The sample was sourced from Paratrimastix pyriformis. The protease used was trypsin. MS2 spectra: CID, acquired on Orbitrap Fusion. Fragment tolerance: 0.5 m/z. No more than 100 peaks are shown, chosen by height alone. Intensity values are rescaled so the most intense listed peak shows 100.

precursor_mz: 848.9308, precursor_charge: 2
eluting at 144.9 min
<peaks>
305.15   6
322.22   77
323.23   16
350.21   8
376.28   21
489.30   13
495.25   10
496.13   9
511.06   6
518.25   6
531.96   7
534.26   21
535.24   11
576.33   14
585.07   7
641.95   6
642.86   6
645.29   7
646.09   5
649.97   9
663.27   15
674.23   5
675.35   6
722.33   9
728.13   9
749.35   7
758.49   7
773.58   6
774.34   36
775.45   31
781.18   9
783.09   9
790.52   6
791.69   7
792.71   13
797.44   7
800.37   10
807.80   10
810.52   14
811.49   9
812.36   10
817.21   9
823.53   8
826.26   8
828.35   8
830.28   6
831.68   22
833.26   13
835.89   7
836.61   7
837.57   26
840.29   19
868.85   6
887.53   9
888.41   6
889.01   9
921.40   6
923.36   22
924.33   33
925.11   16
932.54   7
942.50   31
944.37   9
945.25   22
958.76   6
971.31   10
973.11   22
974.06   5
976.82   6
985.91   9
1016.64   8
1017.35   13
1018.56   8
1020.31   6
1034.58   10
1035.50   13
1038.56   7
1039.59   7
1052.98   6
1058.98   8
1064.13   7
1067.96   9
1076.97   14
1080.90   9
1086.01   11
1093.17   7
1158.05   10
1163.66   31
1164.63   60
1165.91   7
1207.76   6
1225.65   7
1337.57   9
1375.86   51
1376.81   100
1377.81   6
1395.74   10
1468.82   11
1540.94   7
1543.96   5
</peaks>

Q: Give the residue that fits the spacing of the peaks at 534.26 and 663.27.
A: It works out to 129.01, which fits glutamate (E) (residue mass 129.04).

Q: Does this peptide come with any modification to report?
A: Yes, record a TMT 6/10/11-plex tag on the N-terminus.

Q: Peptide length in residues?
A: 12 residues in total.

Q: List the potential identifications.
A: (+229.16)-GWSVDLFEPDFR
Match probability: 99%

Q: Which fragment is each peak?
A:
y2-NH3: 305.15
y2: 322.22
y4: 534.26
y5-H2O: 645.29
y5: 663.27
b5: 774.34
y6: 810.52
y6+i: 811.49
p-H2O²⁺: 840.29
b6: 887.53
b6+i: 888.41
y7: 923.36
b7-H2O: 1016.64
b7: 1034.58
y8: 1038.56
b8: 1163.66
b10: 1375.86

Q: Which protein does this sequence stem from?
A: Uncharacterized protein (PAPYR_4690, A0ABQ8UJJ0), residues 133 to 144.

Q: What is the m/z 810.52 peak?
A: The peak at m/z 810.52 is the ion y6, which here means the last 6 residues (FEPDFR), charge 1+.

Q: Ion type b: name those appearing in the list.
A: b5, b6, b7, b8 and b10.

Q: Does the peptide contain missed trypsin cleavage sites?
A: None.